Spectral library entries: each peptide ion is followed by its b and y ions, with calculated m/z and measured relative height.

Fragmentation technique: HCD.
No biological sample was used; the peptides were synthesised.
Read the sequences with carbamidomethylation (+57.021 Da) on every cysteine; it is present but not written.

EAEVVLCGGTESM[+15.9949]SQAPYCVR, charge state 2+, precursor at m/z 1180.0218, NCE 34
* 528.266   29 <b5>
* 429.198   67 <b4>
* 330.130   100 <b3>
* 274.187   10 <y2>
* 201.087   38 <b2>
* 175.119   28 <y1>

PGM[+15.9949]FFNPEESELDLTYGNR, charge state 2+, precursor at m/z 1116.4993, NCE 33
* 1930.882   4 <y16>
* 1783.813   9 <y15>
* 1636.745   25 <y14>
* 1522.702   100 <y13>
* 1425.649   6 <y12>
* 1296.607   15 <y11>
* 1167.564   26 <y10>
* 1080.532   5 <y9>
* 951.489   12 <y8>
* 838.405   13 <y7>
* 761.855   2 <y13^2>
* 723.378   40 <y6>
* 710.297   18 <b6>
* 610.294   13 <y5>
* 596.254   19 <b5>
* 509.247   12 <y4>
* 449.185   20 <b4>
* 346.183   10 <y3>
* 302.117   44 <b3>
* 175.119   9 <y1>
* 155.081   9 <b2>

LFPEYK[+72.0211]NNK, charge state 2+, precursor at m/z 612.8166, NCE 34
* 1111.542   2 <y8>
* 1078.520   2 <b8>
* 964.477   86 <b7>
* 964.473   86 <y7>
* 867.421   42 <y6>
* 738.378   60 <y5>
* 575.315   20 <y4>
* 556.275   4 <y8^2>
* 482.742   100 <b7^2>
* 482.740   100 <y7^2>
* 375.199   18 <y3>
* 369.693   2 <y5^2>
* 288.161   2 <y4^2>
* 261.160   21 <b2>
* 261.156   21 <y2>
* 147.113   25 <y1>

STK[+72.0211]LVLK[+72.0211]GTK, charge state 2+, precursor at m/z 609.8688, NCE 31
* 1030.651   36 <y8>
* 830.535   82 <y7>
* 717.451   100 <y6>
* 618.382   30 <y5>
* 566.353   3 <y9^2>
* 515.829   24 <y8^2>
* 505.298   35 <y4>
* 502.287   18 <b4>
* 389.203   24 <b3>
* 305.182   35 <y3>
* 301.181   25 <b5^2>
* 248.160   5 <y2>
* 189.087   31 <b2>
* 147.113   75 <y1>

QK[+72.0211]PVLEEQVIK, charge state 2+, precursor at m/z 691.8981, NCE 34
* 1054.614   100 <y9>
* 957.562   10 <y8>
* 858.493   32 <y7>
* 745.409   14 <y6>
* 616.366   20 <y5>
* 562.303   13 <b9^2>
* 487.324   11 <y4>
* 426.235   11 <b3>
* 329.182   43 <b2>
* 260.197   14 <y2>
* 147.113   64 <y1>

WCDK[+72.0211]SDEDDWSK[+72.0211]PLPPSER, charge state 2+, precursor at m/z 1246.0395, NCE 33
* 1829.819   6 <y15>
* 1742.787   6 <y14>
* 1627.760   7 <y13>
* 1498.717   9 <y12>
* 1383.690   10 <y11>
* 1268.663   10 <y10>
* 1082.584   11 <y9>
* 995.552   13 <y8>
* 795.436   56 <y7>
* 698.383   4 <y6>
* 585.299   100 <y5>
* 488.246   12 <y4>
* 175.119   15 <y1>

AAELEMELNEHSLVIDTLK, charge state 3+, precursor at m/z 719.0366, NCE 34
* 1510.811   6 <y13>
* 1381.769   7 <y12>
* 1268.684   15 <y11>
* 1154.642   9 <y10>
* 1025.599   27 <y9>
* 1007.014   4 <y17^2>
* 942.493   17 <y16^2>
* 888.540   30 <y8>
* 885.951   18 <y15^2>
* 821.429   24 <y14^2>
* 801.508   6 <y7>
* 755.909   17 <y13^2>
* 691.388   20 <y12^2>
* 688.424   19 <y6>
* 634.846   8 <y11^2>
* 589.356   15 <y5>
* 577.824   4 <y10^2>
* 513.303   7 <y9^2>
* 476.271   24 <y4>
* 385.208   100 <b4>
* 361.245   23 <y3>
* 272.124   62 <b3>
* 260.197   16 <y2>
* 147.113   46 <y1>
* 143.081   81 <b2>

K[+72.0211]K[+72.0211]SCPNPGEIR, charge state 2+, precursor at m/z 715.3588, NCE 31
* 1142.515   1 <b9>
* 782.416   30 <y7>
* 685.363   3 <y6>
* 571.320   6 <y5>
* 488.271   12 <b3>
* 474.267   3 <y4>
* 417.246   2 <y3>
* 401.239   18 <b2>
* 288.203   10 <y2>
* 286.164   1 <y5^2>
* 175.119   100 <y1>

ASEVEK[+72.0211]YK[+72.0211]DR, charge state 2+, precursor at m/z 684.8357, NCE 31
* 1297.627   1 <y9>
* 1210.595   16 <y8>
* 1081.552   45 <y7>
* 1079.526   2 <b8>
* 982.484   100 <y6>
* 879.409   2 <b7>
* 853.441   68 <y5>
* 716.346   6 <b6>
* 653.325   84 <y4>
* 649.317   5 <y9^2>
* 605.801   2 <y8^2>
* 541.280   13 <y7^2>
* 540.266   5 <b8^2>
* 516.230   7 <b5>
* 491.746   6 <y6^2>
* 490.262   76 <y3>
* 427.224   13 <y5^2>
* 387.187   19 <b4>
* 290.146   27 <y2>
* 288.119   52 <b3>
* 175.119   33 <y1>
* 159.076   31 <b2>

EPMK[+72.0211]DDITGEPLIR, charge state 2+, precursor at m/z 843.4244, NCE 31
* 1459.746   9 <y12>
* 1328.706   11 <y11>
* 1285.562   1 <b11>
* 1188.509   1 <b10>
* 1128.589   64 <y10>
* 1013.563   32 <y9>
* 898.536   30 <y8>
* 788.313   1 <b6>
* 785.452   83 <y7>
* 778.903   6 <y13^2>
* 730.377   6 <y12^2>
* 684.404   58 <y6>
* 664.856   1 <y11^2>
* 627.382   6 <y5>
* 558.259   5 <b4>
* 498.340   100 <y4>
* 451.202   1 <b7^2>
* 449.771   1 <y8^2>
* 401.287   2 <y3>
* 393.229   1 <y7^2>
* 288.203   14 <y2>
* 227.103   10 <b2>
* 175.119   36 <y1>

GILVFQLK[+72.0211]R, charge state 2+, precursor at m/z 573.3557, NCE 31
* 975.599   11 <y7>
* 862.515   59 <y6>
* 763.446   100 <y5>
* 616.378   20 <y4>
* 488.319   13 <y3>
* 431.761   1 <y6^2>
* 383.265   2 <b4>
* 382.227   3 <y5^2>
* 375.235   12 <y2>
* 308.692   1 <y4^2>
* 284.197   52 <b3>
* 175.119   35 <y1>
* 171.113   45 <b2>

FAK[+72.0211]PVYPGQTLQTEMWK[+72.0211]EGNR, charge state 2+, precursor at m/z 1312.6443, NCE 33
* 1350.611   11 <y10>
* 1222.552   14 <y9>
* 992.462   17 <y7>
* 861.421   11 <y6>
* 675.342   13 <y5>
* 475.226   20 <y4>
* 419.229   100 <b3>
* 346.183   23 <y3>
* 219.113   10 <b2>
* 175.119   37 <y1>

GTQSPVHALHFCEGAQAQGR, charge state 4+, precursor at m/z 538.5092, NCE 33
* 1373.638   4 <y12>
* 1260.554   7 <y11>
* 1175.596   4 <b11>
* 1123.495   13 <y10>
* 1028.527   5 <b10>
* 976.427   18 <y9>
* 891.468   6 <b9>
* 889.431   16 <y16^2>
* 860.897   3 <b16^2>
* 840.905   5 <y15^2>
* 816.396   18 <y8>
* 796.867   16 <b15^2>
* 791.371   21 <y14^2>
* 778.384   10 <b8>
* 761.349   28 <b14^2>
* 732.838   7 <b13^2>
* 722.841   9 <y13^2>
* 707.347   3 <b7>
* 687.353   22 <y7>
* 668.317   6 <b12^2>
* 659.639   21 <b19^3>
* 630.781   11 <y11^2>
* 630.332   8 <y6>
* 622.301   9 <y17^3>
* 593.290   9 <y16^3>
* 588.301   3 <b11^2>
* 559.295   41 <y5>
* 527.916   6 <y14^3>
* 514.767   4 <b10^2>
* 482.230   2 <y13^3>
* 431.236   100 <y4>
* 374.167   5 <b4>
* 360.199   40 <y3>
* 287.135   3 <b3>
* 232.140   28 <y2>
* 216.122   4 <y4^2>
* 175.119   25 <y1>
* 159.076   24 <b2>

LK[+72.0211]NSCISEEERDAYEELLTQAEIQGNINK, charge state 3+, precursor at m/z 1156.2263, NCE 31
* 1577.236   9 <y27^2>
* 1547.219   3 <b26^2>
* 1520.214   28 <y26^2>
* 1490.198   4 <b25^2>
* 1441.801   26 <y13>
* 1418.658   8 <b11>
* 1340.141   12 <y23^2>
* 1328.717   25 <y12>
* 1215.633   70 <y11>
* 1114.585   94 <y10>
* 1069.981   19 <b17^2>
* 986.527   78 <y9>
* 967.497   8 <y17^2>
* 915.489   45 <y8>
* 786.447   39 <y7>
* 673.363   45 <y6>
* 631.782   6 <b10^2>
* 545.304   17 <y5>
* 488.283   2 <y4>
* 374.240   24 <y3>
* 314.207   100 <b2>
* 261.156   49 <y2>
* 258.145   7 <b4^2>
* 147.113   20 <y1>